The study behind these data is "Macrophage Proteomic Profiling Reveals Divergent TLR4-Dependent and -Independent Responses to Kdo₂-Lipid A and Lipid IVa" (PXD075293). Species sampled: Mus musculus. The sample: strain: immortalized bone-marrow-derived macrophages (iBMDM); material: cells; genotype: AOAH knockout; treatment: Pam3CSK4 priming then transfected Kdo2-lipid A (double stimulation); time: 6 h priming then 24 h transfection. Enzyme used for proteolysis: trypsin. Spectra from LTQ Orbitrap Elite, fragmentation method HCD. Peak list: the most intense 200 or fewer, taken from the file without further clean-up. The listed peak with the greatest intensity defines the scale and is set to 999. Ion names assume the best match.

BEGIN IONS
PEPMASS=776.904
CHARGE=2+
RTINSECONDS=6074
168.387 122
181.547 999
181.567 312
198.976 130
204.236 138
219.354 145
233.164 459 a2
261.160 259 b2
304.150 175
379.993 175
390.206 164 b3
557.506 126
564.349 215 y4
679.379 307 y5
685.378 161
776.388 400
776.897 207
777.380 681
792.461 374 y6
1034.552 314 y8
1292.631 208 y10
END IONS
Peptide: FLEENQLDYIIR
ID confidence: almost certain, 99%
Mods: none
Formula: C71H109N17O22
Share of listed intensity explained: 38%
Precursor neutral mass: 1551.793 Da
Termini: one end was not made by the enzyme